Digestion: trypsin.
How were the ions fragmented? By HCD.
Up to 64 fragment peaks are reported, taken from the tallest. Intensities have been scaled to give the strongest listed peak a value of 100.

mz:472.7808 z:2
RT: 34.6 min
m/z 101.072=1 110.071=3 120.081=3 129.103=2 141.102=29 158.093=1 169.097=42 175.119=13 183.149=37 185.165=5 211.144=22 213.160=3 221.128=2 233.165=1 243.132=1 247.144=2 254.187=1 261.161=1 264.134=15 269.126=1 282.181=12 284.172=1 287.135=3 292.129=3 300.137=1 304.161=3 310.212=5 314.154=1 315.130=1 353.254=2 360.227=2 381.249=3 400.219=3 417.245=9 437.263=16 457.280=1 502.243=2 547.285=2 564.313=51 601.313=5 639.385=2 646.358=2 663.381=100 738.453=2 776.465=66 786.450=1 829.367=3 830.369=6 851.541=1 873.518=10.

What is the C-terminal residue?
R, arginine.

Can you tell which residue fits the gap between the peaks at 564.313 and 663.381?
The observed gap, 99.068, agrees with the residue mass of valine (V), 99.068.

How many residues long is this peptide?
8 amino acid residues.

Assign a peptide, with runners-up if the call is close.
* APIVFIER - 99%

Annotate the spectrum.
120.081 -> Imm-F | 141.102 -> a2+ | 158.093 -> y1-NH3+ | 169.097 -> b2+ | 175.119 -> y1+ | 183.149 -> int PI-CO | 185.165 -> int IV-CO | 211.144 -> int PI | 213.160 -> int IV | 233.165 -> int FI-CO | 243.132 -> int IE | 247.144 -> int VF | 254.187 -> a3+ | 261.161 -> int FI | 282.181 -> b3+ | 287.135 -> y2-NH3+ | 304.161 -> y2+ | 310.212 -> int PIV | 353.254 -> a4+ | 360.227 -> int IVF | 381.249 -> b4+ | 400.219 -> y3-NH3+ | 417.245 -> y3+ | 437.263 -> y7++ | 457.280 -> int PIVF | 547.285 -> y4-NH3+ | 564.313 -> y4+ | 646.358 -> y5-NH3+ | 663.381 -> y5+ | 776.465 -> y6+ | 873.518 -> y7+

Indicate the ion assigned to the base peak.
That's y5+ at m/z 663.381, in other words the last 5 residues (VFIER), charge 1+.

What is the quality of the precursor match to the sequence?
Using the theoretical m/z of 472.7818, one obtains an error of -2.2 ppm.